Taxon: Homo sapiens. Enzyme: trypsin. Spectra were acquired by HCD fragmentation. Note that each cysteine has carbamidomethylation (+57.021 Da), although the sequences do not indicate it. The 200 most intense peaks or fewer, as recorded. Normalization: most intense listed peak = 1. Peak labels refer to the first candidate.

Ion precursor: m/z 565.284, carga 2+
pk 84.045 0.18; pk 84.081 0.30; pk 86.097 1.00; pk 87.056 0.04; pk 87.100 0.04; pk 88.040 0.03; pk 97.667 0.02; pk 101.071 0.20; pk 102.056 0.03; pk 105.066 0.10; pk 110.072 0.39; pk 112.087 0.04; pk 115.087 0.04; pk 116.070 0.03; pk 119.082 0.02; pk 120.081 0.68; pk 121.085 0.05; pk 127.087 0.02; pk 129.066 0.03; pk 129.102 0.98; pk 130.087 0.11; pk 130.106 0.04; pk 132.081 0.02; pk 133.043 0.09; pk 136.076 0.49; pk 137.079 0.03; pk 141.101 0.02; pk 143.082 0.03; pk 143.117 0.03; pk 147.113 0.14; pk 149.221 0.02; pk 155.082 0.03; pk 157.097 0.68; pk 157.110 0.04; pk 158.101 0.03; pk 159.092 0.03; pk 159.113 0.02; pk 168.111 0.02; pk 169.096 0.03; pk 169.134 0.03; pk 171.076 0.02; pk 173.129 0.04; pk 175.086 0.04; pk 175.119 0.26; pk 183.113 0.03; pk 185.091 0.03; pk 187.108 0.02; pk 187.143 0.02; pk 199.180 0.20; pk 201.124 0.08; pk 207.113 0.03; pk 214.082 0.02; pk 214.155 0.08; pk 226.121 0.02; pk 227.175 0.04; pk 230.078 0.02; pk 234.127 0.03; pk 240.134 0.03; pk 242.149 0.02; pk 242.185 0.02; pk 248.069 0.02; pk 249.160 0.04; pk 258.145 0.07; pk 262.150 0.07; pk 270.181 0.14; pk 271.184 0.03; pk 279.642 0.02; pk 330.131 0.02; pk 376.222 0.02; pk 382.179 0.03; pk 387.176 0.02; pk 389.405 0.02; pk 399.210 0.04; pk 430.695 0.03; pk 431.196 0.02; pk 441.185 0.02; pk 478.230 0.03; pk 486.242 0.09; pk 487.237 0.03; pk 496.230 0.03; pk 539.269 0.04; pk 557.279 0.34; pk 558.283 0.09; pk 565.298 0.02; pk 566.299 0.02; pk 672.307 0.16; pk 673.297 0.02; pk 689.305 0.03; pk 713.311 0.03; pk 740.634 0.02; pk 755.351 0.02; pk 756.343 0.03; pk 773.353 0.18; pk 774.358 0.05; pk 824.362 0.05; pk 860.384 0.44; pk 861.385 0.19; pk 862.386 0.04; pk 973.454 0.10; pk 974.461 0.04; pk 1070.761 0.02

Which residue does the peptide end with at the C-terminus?
That is arginine (R).

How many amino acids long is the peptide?
The peptide is 10 residues long.

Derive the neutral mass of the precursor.
1128.553 Da, calculated as (m/z − 1.00728) × 2.

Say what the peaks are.
  175.119 y1
  262.150 y2
  399.210 y3
  486.242 y4
  557.279 y5
  672.307 y6
  773.353 y7
  387.176 y7++
  860.384 y8
  430.695 y8++
  487.237 y9++
  157.097 b1
  270.181 b2
  478.230 b9++
  157.110 y1-H2O
  382.179 y3-NH3
  539.269 y5-H2O
  129.102 a1
  242.185 a2
  173.129 internal LS-CO
  183.113 internal LS-H2O
  201.124 internal LS
  86.097 immonium L/I
  88.040 immonium D
  110.072 immonium H
  112.087 immonium R-NH3
  87.100 immonium L/I 13C
  130.106 a1 13C
  158.101 b1 13C
  271.184 b2 13C
  431.196 y8++ 13C
  558.283 y5 13C
  774.358 y7 13C
  861.385 y8 13C
  862.386 y8 13C2

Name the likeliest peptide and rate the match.
[Carbamyl]-LLSTDASHSR (confident)